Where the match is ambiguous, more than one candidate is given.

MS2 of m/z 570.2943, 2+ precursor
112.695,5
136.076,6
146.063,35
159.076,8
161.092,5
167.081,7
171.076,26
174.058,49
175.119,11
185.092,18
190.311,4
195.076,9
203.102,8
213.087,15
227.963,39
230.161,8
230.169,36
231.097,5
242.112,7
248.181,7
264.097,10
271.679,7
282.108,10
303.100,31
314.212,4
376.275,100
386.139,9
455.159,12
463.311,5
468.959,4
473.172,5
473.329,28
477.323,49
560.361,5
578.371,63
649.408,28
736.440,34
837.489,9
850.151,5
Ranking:
* [Acetyl]-METSATTK[TMT6plex], probability 99%
Precursor mass error: -0.2 ppm
Cleavages seen: 7 of 7
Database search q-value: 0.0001
Protein match: RE01573p (tmod-RA, C8VV00)
Taxon: Drosophila melanogaster
Neutral mass: 1138.574 Da
Residues the ladder does not order: none
Ions assigned:
112.695,5 "?"
136.076,6 "?"
146.063,35 "a1"
159.076,8 "int. SA"
161.092,5 "?"
167.081,7 "?"
171.076,26 "?"
174.058,49 "b1"
175.119,11 "?"
185.092,18 "int. TT-H2O"
190.311,4 "?"
195.076,9 "?"
203.102,8 "int. TT"
213.087,15 "int. ET-H2O"
227.963,39 "?"
230.161,8 "?"
230.169,36 "tag ion"
231.097,5 "int. ET"
242.112,7 "?"
248.181,7 "?"
264.097,10 "?"
271.679,7 "?"
282.108,10 "?"
303.100,31 "b2"
314.212,4 "?"
376.275,100 "y1"
386.139,9 "b3-H2O"
455.159,12 "?"
463.311,5 "?"
468.959,4 "?"
473.172,5 "b4-H2O"
473.329,28 "?"
477.323,49 "y2"
560.361,5 "y3-H2O"
578.371,63 "y3"
649.408,28 "y4"
736.440,34 "y5"
837.489,9 "y6"
850.151,5 "?"

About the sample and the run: The origin of the sample is Drosophila melanogaster. The sample: material: embryos; time: 18-24 h after egg laying; extract: anti-HA immunoprecipitation; mixed conditions: BRWD3-HA IP and Oregon-R control IP, 3 replicates each. Proteolysis: trypsin. Fragmentation by HCD; spectra measured on Orbitrap Fusion.